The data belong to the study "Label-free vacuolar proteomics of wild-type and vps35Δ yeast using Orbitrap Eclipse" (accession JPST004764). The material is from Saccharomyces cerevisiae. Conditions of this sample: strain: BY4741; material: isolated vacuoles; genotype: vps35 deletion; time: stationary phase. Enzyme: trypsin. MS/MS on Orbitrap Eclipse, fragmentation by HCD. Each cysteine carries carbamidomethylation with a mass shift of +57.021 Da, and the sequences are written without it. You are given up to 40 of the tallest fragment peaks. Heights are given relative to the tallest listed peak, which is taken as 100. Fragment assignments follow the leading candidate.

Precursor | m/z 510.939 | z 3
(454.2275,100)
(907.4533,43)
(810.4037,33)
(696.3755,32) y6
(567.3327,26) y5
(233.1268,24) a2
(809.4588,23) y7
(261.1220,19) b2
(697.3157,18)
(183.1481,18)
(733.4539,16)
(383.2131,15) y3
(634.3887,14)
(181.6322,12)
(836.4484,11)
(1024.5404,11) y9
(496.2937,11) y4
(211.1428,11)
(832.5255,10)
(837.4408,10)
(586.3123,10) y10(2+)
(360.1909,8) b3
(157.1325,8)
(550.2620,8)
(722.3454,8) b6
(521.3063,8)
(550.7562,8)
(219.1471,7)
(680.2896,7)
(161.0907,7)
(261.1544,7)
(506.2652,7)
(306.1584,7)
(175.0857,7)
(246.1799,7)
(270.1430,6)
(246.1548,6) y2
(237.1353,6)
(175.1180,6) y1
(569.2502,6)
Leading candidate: PYVFSQLEAIHAR [near certain]
Formula: C71H107N19O19; Bond coverage: 10 of 12; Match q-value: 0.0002; From protein: Leucine aminopeptidase 2 (LAP2, Q10740); Residues: 179-191; Measured neutral mass: 1529.795 Da; Order taken from the database: P1-Y2, S5-Q6